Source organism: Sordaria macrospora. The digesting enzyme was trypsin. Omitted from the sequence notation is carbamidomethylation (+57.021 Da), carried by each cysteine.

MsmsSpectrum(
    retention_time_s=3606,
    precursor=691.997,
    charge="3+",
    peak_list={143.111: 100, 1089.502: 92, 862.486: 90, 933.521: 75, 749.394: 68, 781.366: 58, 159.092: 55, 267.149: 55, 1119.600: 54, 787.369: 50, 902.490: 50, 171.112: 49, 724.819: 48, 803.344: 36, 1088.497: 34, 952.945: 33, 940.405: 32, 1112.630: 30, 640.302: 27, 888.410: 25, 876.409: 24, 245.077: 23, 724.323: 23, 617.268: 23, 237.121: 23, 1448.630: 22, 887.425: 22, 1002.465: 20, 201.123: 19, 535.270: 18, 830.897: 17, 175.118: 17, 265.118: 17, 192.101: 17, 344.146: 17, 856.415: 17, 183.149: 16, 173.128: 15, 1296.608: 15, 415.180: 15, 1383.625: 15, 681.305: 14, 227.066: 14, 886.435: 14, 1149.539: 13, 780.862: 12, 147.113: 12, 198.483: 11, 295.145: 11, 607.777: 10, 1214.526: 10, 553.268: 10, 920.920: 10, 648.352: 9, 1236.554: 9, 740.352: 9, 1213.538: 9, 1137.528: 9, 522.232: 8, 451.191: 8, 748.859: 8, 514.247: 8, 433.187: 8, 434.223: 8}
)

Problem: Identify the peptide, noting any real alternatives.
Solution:
1. GLEDVISFSSVHWHM[Oxidation]GEK (almost certain)

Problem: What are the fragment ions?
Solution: [(147.11, "y1 +K"), (617.27, "y5"), (803.34, "y6 +W"), (940.41, "y7 +H"), (1213.54, "y10 +SSV"), (724.32, "y12^2 +SF"), (780.86, "y13^2 +I"), (171.11, "b2 +GL"), (415.18, "b4 +ED"), (514.25, "b5 +V"), (553.27, "y5-64"), (876.41, "y7-64"), (1149.54, "y10-64"), (1296.61, "y11-64"), (748.86, "y13-64^2"), (159.09, "Imm-W")]
Likely also present: YTWALTITSAEK, 2+, precursor 692.36. Ions: b2 265.12, y4 434.22, b4 522.23, y5 535.27, y6 648.35, y8 862.49, y9 933.52, y10 1119.60